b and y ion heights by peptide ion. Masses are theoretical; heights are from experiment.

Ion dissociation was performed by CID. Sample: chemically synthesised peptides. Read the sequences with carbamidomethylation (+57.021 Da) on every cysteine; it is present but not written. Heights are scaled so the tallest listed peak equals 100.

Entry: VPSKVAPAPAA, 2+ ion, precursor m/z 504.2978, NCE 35
197.128; 5 b2
258.145; 48 y3
329.182; 2 y4
340.211; 2 b7(2+)
362.721; 1 y8(2+)
375.729; 6 b8(2+)
406.237; 1 y9(2+)
412.255; 5 b4
424.255; 22 b9(2+)
426.235; 40 y5
454.764; 100 y10(2+)
459.774; 77 b10(2+)
497.272; 7 y6
511.324; 2 b5
582.361; 32 b6
596.340; 2 y7
679.414; 3 b7
724.435; 2 y8
750.451; 76 b8
811.467; 18 y9
908.520; 6 y10

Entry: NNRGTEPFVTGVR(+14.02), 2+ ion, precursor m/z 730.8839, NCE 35
229.093; 2 b2
288.203; 1 y2
345.224; 3 y3
346.708; 1 y6(2+)
385.194; 14 b3
442.216; 2 b4
446.272; 11 y4
458.717; 4 b8(2+)
459.756; 4 y8(2+)
508.251; 5 b9(2+)
510.280; 5 y9(2+)
538.790; 3 y10(2+)
543.263; 7 b5
545.341; 7 y5
558.775; 6 b10(2+)
587.286; 38 b11(2+)
616.841; 13 y11(2+)
636.820; 23 b12(2+)
672.306; 64 b6
673.862; 13 y12(2+)
769.359; 2 b7
789.462; 100 y7
916.427; 10 b8
918.504; 15 y8
1015.496; 16 b9
1019.552; 8 y9
1076.573; 42 y10
1116.543; 7 b10
1173.565; 10 b11
1272.633; 27 b12

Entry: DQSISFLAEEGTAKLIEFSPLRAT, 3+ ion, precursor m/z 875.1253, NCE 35
331.125; 2 b3
347.204; 1 y3
444.209; 2 b4
517.287; 1 y9(2+)
531.241; 2 b5
557.341; 30 y5
637.877; 3 y11(2+)
644.373; 18 y6
673.396; 2 y12(2+)
678.309; 1 b6
723.919; 2 y13(2+)
739.362; 5 b14(2+)
752.430; 6 y14(2+)
791.393; 25 b7
795.904; 16 b15(2+)
816.951; 6 y15(2+)
852.446; 15 b16(2+)
862.430; 2 b8
916.991; 31 y17(2+)
920.484; 35 y8
973.533; 19 y18(2+)
990.502; 10 b18(2+)
991.473; 7 b9
1033.568; 19 y9
1047.068; 22 y19(2+)
1082.544; 3 b20(2+)
1090.583; 100 y20(2+)
1120.516; 2 b10
1139.086; 2 b21(2+)
1146.652; 16 y10
1190.642; 69 y22(2+)
1217.137; 9 b22(2+)
1252.655; 4 b23(2+)
1349.622; 3 b13
1590.801; 2 b15

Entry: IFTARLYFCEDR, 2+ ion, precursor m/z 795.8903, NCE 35
261.160; 3 b2
290.146; 19 y2
362.207; 3 b3
419.188; 5 y3
433.245; 3 b4
501.721; 2 y7(2+)
506.784; 2 b8(2+)
579.219; 16 y4
586.800; 2 b9(2+)
589.346; 15 b5
615.290; 6 y9(2+)
651.321; 2 b10(2+)
665.814; 8 y10(2+)
702.430; 12 b6
708.834; 5 b11(2+)
726.288; 31 y5
739.348; 5 y11(2+)
865.493; 24 b7
889.351; 34 y6
1002.435; 45 y7
1012.561; 21 b8
1172.592; 8 b9
1301.635; 35 b10
1330.621; 1 y10
1416.662; 100 b11

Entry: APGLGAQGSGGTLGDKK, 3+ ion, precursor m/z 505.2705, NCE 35
169.097; 5 b2
226.119; 5 b3
275.208; 17 y2
339.203; 10 b4
388.219; 2 y8(2+)
447.256; 10 y4
460.246; 5 y10(2+)
467.261; 5 b6
524.275; 5 y11(2+)
560.340; 15 y5
588.304; 95 y13(2+)
595.320; 5 b7
644.846; 17 y14(2+)
673.357; 100 y15(2+)
721.884; 24 y16(2+)
775.431; 5 y8
919.484; 2 y10
954.464; 5 b12

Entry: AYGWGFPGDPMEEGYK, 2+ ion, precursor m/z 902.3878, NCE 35
478.208; 3 b4
496.240; 2 y4
535.230; 4 b5
561.742; 2 y10(2+)
635.276; 1 y11(2+)
682.298; 27 b6
756.827; 8 y13(2+)
779.351; 1 b7
785.338; 9 y14(2+)
836.373; 1 b8
853.376; 18 y7
866.869; 1 y15(2+)
951.400; 7 b9
968.403; 2 y8
1025.424; 3 y9
1122.477; 100 y10
1269.546; 7 y11
1308.535; 2 b12
1326.567; 17 y12
1437.578; 2 b13
1657.663; 1 b15

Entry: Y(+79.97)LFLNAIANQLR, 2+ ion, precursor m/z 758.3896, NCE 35
288.203; 8 y2
357.121; 13 b2
357.716; 1 y6(2+)
416.262; 11 y3
504.189; 35 b3
530.305; 39 y4
580.333; 16 y10(2+)
601.342; 100 y5
617.273; 17 b4
636.875; 2 y11(2+)
714.426; 50 y6
731.316; 19 b5
785.463; 45 y7
802.354; 31 b6
899.506; 57 y8
915.438; 41 b7
986.475; 19 b8
1012.590; 30 y9
1100.518; 7 b9
1159.658; 14 y10
1228.576; 8 b10
1341.660; 13 b11

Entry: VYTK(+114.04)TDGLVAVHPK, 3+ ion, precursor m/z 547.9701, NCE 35
240.650; 1 y4(2+)
244.166; 12 y2
263.139; 13 b2
276.169; 2 y5(2+)
325.703; 18 y6(2+)
364.187; 3 b3
381.224; 8 y3
382.245; 2 y7(2+)
410.756; 7 y8(2+)
411.703; 2 b6(2+)
468.269; 3 y9(2+)
480.293; 28 y4
496.756; 7 b8(2+)
518.793; 8 y10(2+)
551.330; 11 y5
581.809; 4 b10(2+)
606.325; 1 b4
631.343; 3 b11(2+)
639.862; 10 y11(2+)
650.398; 42 y6
690.386; 100 y12(2+)
699.872; 8 b12(2+)
707.372; 2 b5
748.399; 2 b13(2+)
763.482; 4 y7
771.917; 19 y13(2+)
820.504; 2 y8
822.399; 3 b6
879.421; 2 b7
992.505; 11 b8
1036.579; 2 y10

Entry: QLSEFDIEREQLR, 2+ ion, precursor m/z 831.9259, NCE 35
416.262; 22 y3
472.270; 100 y7(2+)
545.304; 22 y4
603.317; 67 y9(2+)
667.839; 11 y10(2+)
701.405; 44 y5
711.355; 33 y11(2+)
720.320; 11 b6
744.870; 11 b12(2+)
767.897; 11 y12(2+)
943.532; 67 y7
1247.590; 11 b10
1488.733; 22 b12

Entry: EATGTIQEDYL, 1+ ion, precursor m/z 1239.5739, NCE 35
573.288; 5 b6
667.293; 37 y5
701.346; 8 b7
780.377; 16 y6
830.389; 11 b8
881.425; 8 y7
938.447; 11 y8
945.416; 46 b9
1039.494; 57 y9
1108.479; 100 b10
1110.531; 5 y10

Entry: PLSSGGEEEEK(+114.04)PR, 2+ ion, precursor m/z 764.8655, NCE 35
272.172; 44 y2
298.176; 18 b3
385.208; 5 b4
442.230; 5 b5
499.251; 2 b6
514.310; 65 y3
515.744; 12 y7(2+)
544.254; 5 y8(2+)
572.765; 12 y9(2+)
616.281; 10 y10(2+)
628.294; 16 b7
629.283; 3 b11(2+)
643.352; 52 y4
659.797; 100 y11(2+)
716.339; 22 y12(2+)
757.336; 5 b8
772.395; 37 y5
886.379; 14 b9
901.437; 63 y6
1015.421; 20 b10
1030.480; 22 y7
1087.501; 40 y8
1144.523; 51 y9
1231.555; 47 y10
1257.559; 43 b11
1318.587; 76 y11
1354.612; 2 b12
1431.671; 4 y12

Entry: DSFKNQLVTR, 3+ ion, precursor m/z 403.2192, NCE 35
175.119; 20 y1
188.121; 3 y3(2+)
203.066; 13 b2
244.663; 3 y4(2+)
276.167; 22 y2
296.640; 1 b5(2+)
308.692; 1 y5(2+)
350.135; 2 b3
360.669; 13 b6(2+)
365.714; 10 y6(2+)
375.235; 100 y3
417.211; 58 b7(2+)
429.761; 17 y7(2+)
466.745; 10 b8(2+)
488.319; 12 y4
503.296; 90 y8(2+)
517.269; 2 b9(2+)
546.812; 2 y9(2+)
592.273; 2 b5
616.378; 3 y5
720.331; 18 b6
833.415; 3 b7

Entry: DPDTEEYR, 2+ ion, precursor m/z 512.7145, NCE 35
175.119; 7 y1
213.087; 26 b2
328.114; 49 b3
338.182; 57 y2
406.675; 8 y6(2+)
429.162; 45 b4
455.201; 55 y7(2+)
467.225; 51 y3
558.204; 18 b5
596.267; 100 y4
687.247; 30 b6
697.315; 80 y5
812.342; 84 y6
850.310; 10 b7